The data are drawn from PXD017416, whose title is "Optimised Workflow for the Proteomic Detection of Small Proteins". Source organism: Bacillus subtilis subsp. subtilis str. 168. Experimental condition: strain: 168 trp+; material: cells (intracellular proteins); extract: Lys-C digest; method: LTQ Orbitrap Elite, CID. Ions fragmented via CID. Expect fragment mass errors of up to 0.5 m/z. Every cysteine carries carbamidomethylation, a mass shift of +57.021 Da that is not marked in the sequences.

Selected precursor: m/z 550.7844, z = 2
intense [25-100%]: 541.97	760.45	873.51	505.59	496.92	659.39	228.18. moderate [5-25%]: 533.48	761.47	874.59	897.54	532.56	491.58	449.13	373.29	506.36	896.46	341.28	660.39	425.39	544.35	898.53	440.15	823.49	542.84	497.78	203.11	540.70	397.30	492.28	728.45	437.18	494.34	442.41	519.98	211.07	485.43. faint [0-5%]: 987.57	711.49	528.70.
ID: LNLTDGNPEK (confidence 99%)
Formula: C46H77N13O18; Theoretical neutral mass: 1099.5510 Da; Intensity explained: 60%; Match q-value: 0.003; Organism: Bacillus subtilis
Peak identities:
  541.97 parent-H2O++
  760.45 y7+
  873.51 y8+
  659.39 y6+
  228.18 b2+
  761.47 y7+ isotope
  874.59 y8+ isotope
  373.29 y3+
  341.28 b3+
  660.39 y6+ isotope
  425.39 b4-NH3+
  544.35 y5+
  728.45 b7+
  494.34 y9++
  442.41 b4+
  211.07 b2-NH3+
  485.43 y9-H2O++
  987.57 y9+
  711.49 b7-NH3+